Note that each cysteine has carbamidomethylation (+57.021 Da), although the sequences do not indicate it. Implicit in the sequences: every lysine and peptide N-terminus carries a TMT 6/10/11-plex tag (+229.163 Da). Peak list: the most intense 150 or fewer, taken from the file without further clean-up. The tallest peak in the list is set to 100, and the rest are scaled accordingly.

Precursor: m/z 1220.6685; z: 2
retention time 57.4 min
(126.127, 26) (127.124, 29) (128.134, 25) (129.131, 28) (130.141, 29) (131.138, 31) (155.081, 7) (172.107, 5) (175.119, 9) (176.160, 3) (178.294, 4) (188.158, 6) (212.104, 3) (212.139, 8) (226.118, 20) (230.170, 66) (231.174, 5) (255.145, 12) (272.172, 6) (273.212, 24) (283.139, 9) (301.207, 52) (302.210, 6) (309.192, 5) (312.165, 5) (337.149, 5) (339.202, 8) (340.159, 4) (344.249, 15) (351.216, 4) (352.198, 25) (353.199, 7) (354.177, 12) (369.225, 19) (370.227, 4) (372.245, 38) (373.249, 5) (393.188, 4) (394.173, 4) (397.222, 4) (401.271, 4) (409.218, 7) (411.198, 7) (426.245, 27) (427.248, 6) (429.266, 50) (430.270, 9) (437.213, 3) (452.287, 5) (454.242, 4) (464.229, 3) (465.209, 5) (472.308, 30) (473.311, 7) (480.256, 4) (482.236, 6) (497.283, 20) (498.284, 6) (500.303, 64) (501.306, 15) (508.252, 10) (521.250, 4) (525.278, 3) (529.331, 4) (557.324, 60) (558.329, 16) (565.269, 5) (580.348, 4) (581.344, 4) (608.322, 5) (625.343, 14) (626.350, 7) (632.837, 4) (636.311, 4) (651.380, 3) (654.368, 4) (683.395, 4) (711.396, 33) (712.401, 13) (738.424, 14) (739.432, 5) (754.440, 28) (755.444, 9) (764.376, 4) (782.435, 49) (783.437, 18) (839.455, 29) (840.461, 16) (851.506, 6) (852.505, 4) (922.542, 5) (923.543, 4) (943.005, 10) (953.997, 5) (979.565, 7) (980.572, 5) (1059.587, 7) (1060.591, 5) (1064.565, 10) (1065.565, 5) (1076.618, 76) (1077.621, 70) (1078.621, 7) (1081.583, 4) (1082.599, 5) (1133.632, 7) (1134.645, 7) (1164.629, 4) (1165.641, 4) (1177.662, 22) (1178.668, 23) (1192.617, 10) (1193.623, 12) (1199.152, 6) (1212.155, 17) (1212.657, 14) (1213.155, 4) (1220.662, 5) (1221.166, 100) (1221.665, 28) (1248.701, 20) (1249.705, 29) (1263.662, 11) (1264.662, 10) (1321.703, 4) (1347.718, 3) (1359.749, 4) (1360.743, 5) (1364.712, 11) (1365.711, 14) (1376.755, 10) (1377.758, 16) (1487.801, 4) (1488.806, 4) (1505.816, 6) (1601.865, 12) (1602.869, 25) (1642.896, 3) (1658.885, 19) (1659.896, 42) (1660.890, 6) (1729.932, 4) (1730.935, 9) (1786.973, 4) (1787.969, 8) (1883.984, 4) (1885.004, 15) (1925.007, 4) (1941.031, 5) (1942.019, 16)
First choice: AAGAGPGAGPQQATPGALLQAGPPR (prob. 99%)
Modified residues: only the fixed ones; Mass error: +1.6 ppm; Bonds covered: 23 of 24; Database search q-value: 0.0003; From protein: U5 small nuclear ribonucleoprotein 40 kDa protein (Snrnp40, Q6PE01); Measured neutral mass: 2439.322 Da; Specificity: one end was not made by the enzyme
Fragment assignments:
175.12,y1
272.17,y2
369.23,y3
426.25,y4
497.28,y5
625.34,y6
738.42,y7
851.51,y8
922.54,y9
979.57,y10
1076.62,y11
1177.66,y12
1248.70,y13
1376.76,y14
1601.87,y16
1658.89,y17
1729.93,y18
1786.97,y19
1883.98,y20
1941.03,y21
301.21,b1
372.25,b2
429.27,b3
500.30,b4
557.32,b5
654.37,b6
711.40,b7
782.44,b8
839.46,b9
1064.57,b11
1192.62,b12
1263.66,b13
1364.71,b14
255.15,y2-NH3
351.22,y3-H2O
352.20,y3-NH3
409.22,y4-NH3
480.26,y5-NH3
608.32,y6-NH3
1059.59,y11-NH3
1359.75,y14-NH3
1487.80,y15-NH3
273.21,a1
344.25,a2
401.27,a3
472.31,a4
529.33,a5
754.44,a8
1164.63,a12
1212.16,precursor-NH3^2+
1220.66,precursor^2+
155.08,int. GP
212.10,int. GPG
226.12,int. PQ
283.14,int. GPQ
339.20,int. PGAL
354.18,int. PQQ
411.20,int. GPQQ
452.29,int. PGALL
508.25,int. PGAGPQ
580.35,int. PGALLQ
230.17,intact tag
126.13,tag reporter
127.12,tag reporter
128.13,tag reporter
129.13,tag reporter
130.14,tag reporter
131.14,tag reporter
231.17,intact tag iso1
302.21,b1 iso1
353.20,y3-NH3 iso1
370.23,y3 iso1
373.25,b2 iso1
427.25,y4 iso1
430.27,b3 iso1
473.31,a4 iso1
498.28,y5 iso1
501.31,b4 iso1
558.33,b5 iso1
626.35,y6 iso1
712.40,b7 iso1
739.43,y7 iso1
755.44,a8 iso1
783.44,b8 iso1
840.46,b9 iso1
852.51,y8 iso1
923.54,y9 iso1
980.57,y10 iso1
1060.59,y11-NH3 iso1
1065.57,b11 iso1
1077.62,y11 iso1
1078.62,y11 iso2
1165.64,a12 iso1
1178.67,y12 iso1
1193.62,b12 iso1
1212.66,precursor-NH3^2+ iso1
1213.16,precursor-NH3^2+ iso2
1249.71,y13 iso1
1264.66,b13 iso1
1360.74,y14-NH3 iso1
1365.71,b14 iso1
1377.76,y14 iso1
1488.81,y15-NH3 iso1
1787.97,y19 iso1

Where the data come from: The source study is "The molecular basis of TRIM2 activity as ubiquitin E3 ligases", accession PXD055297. Organisms in this study: Homo sapiens and Mus musculus. The peptides come from proteins digested with trypsin. The method of fragmentation was HCD.